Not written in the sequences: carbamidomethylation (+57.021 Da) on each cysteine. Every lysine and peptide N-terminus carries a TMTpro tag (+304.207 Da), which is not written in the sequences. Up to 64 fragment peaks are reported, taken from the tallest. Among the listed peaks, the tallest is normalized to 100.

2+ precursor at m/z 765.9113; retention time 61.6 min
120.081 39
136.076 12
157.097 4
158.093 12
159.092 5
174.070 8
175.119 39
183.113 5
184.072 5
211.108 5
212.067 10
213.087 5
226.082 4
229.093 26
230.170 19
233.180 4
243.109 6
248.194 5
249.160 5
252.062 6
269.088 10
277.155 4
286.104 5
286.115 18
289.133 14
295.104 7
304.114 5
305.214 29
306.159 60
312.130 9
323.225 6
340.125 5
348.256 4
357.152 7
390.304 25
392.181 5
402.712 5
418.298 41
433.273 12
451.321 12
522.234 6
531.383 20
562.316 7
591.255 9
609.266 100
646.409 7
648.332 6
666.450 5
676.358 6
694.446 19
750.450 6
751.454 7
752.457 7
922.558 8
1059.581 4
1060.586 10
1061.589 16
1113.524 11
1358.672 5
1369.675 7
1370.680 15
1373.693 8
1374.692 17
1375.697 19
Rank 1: ILYLDSSEMR
Match confidence: 0.99
Mods: only the fixed ones; Calculated mass: 1529.8084 Da; Precursor mass error: -0.2 ppm; Share of listed intensity explained: 52%; Bonds covered: 7 of 9; Source protein: Extended synaptotagmin-1 (Esyt1, Q9Z1X1); Species: Rattus norvegicus; Observed mass: 1529.808 Da; Order taken from the database: L4-D5, S7-E8
Identified fragments: y5 (609.266), y2 (306.159), b1 (418.298), y1 (175.119), whole tag (305.214), a1 (390.304), b2 (531.383), b3 (694.446), y2-NH3 (289.133), y1-NH3 (158.093), immonium Y (136.076), y9 (1113.524), y5-H2O (591.255), b5 (922.558), y4 (522.234), internal SSE (304.114), internal LY-CO (249.160), internal SSE-H2O (286.104), internal YLD (392.181), a3 (666.450), internal LY (277.155)

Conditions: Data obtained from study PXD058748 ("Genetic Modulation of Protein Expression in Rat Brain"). This sample is of Rattus norvegicus origin. Experimental condition: material: whole brain. The digestion used trypsin. Acquired on Orbitrap Fusion with HCD.